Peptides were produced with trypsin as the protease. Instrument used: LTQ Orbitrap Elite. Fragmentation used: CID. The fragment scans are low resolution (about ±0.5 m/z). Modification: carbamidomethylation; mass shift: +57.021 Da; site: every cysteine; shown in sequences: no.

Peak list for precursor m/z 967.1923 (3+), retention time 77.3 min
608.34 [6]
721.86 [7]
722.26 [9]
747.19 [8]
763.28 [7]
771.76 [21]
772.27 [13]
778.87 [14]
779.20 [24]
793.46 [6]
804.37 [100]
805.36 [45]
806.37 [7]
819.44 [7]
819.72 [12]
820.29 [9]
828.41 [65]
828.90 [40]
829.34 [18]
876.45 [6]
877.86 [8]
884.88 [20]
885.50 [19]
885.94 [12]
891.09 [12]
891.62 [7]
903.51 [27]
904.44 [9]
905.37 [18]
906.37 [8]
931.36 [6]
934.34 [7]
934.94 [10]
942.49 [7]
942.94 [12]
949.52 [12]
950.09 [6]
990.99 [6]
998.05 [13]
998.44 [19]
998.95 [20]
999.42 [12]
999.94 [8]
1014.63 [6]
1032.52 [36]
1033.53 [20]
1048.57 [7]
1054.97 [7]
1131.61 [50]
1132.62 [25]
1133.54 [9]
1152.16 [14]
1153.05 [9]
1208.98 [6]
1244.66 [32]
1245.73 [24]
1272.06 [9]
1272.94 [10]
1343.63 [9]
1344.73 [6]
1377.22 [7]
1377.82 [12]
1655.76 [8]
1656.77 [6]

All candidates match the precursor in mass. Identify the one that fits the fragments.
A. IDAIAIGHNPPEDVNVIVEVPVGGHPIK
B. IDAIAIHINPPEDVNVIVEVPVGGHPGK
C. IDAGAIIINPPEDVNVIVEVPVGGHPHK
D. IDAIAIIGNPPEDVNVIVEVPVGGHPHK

Selected: A, IDAIAIGHNPPEDVNVIVEVPVGGHPIK.

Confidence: 99%
Fragment annotation:
- 608.34: y6
- 722.26: b14++
- 778.87: b15++ or y15++
- 804.37: y8
- 805.36: y8 13C
- 819.44: b16-H2O++
- 828.41: b16++
- 884.88: b17++
- 891.09: y26+++
- 903.51: y9
- 904.44: y9 13C
- 905.37: b9
- 906.37: b9 13C
- 934.94: b18++
- 949.52: y18++
- 998.44: y19++
- 998.95: b19++
- 1014.63: y10-H2O
- 1032.52: y10
- 1033.53: y10 13C
- 1048.57: b20++
- 1054.97: y20++
- 1131.61: y11
- 1132.62: y11 13C
- 1152.16: y22++
- 1244.66: y12
- 1245.73: y12 13C
- 1272.06: b25++
- 1343.63: b13
- 1344.73: b13 13C
- 1377.22: b27++
- 1655.76: b16
- 1656.77: b16 13C